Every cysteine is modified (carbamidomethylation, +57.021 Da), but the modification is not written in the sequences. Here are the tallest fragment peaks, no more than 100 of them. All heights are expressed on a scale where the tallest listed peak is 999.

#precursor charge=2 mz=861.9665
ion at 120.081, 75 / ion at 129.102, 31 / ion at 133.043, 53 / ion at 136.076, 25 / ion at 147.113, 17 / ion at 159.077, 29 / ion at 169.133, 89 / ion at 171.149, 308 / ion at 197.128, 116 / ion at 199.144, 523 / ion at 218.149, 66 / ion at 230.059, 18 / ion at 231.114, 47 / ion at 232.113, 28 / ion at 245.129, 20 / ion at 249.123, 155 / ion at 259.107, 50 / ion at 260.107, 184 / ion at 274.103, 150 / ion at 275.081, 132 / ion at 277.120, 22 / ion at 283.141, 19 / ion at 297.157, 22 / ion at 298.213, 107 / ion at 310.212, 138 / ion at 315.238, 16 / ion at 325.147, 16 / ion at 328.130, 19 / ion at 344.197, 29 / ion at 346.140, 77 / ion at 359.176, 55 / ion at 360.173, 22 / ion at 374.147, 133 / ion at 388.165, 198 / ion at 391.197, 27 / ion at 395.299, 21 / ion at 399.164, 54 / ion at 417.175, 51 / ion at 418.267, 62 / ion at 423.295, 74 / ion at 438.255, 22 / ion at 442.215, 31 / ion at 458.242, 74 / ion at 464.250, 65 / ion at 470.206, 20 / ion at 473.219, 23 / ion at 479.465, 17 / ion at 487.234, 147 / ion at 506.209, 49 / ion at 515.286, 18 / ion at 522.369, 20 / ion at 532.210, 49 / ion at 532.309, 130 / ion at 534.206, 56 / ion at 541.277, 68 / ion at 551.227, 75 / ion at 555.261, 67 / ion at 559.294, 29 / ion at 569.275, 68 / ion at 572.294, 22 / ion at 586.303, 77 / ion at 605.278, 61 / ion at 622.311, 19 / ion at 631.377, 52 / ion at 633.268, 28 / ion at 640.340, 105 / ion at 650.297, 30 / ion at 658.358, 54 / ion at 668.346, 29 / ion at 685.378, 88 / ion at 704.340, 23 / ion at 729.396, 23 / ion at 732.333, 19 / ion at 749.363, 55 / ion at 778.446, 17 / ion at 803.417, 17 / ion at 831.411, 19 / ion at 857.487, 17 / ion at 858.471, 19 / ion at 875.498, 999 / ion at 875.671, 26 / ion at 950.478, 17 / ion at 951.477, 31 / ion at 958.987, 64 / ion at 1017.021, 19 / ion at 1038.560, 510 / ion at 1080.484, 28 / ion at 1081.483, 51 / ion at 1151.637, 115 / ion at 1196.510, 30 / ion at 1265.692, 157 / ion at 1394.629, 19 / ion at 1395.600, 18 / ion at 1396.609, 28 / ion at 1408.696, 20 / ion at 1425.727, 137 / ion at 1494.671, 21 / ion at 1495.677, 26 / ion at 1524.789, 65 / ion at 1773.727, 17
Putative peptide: VVVCNLYPFVNTVAK
Confidence: 99%
Precursor error: +0.6 ppm | Intensity explained: 66% | Bonds covered: 12 of 14 | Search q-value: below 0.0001 | Protein: Bifunctional purine biosynthesis protein ATIC (NEMVEDRAFT_v1g170139, A7SFU6) | Position in protein: 101-115 | Observed mass: 1721.918 Da | Residues the ladder does not order: T12-V13
Fragment ions:
* 120.081 = F immonium
* 129.102 = y(1)-H2O
* 133.043 = C(cam) immonium
* 136.076 = Y immonium
* 147.113 = y(1)
* 171.149 = a(2)
* 199.144 = b(2)
* 218.149 = y(2)
* 232.113 = internal VC-CO
* 245.129 = internal PF
* 260.107 = internal VC
* 275.081 = internal CN
* 298.213 = b(3)
* 344.197 = internal PFV
* 359.176 = internal VVC
* 374.147 = internal VCN
* 388.165 = internal CNL
* 391.197 = internal NLY
* 418.267 = y(4)
* 438.255 = y(8)++
* 458.242 = b(4)
* 473.219 = internal VVCN
* 487.234 = internal VCNL
* 515.286 = y(5)-NH3
* 532.309 = y(5)
* 551.227 = internal CNLY
* 555.261 = b(5)-NH3
* 631.377 = y(6)
* 658.358 = internal PFVNTV
* 668.346 = b(6)-NH3
* 685.378 = b(6)
* 778.446 = y(7)
* 831.411 = b(7)-NH3
* 857.487 = y(8)-H2O
* 858.471 = y(8)-NH3
* 875.498 = y(8)
* 1038.560 = y(9)
* 1151.637 = y(10)
* 1265.692 = y(11)
* 1408.696 = y(12)-NH3
* 1425.727 = y(12)
* 1524.789 = y(13)

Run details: Source organism: Nematostella vectensis. Digestion was done with trypsin. Mass spectrometer Q Exactive, fragmentation HCD.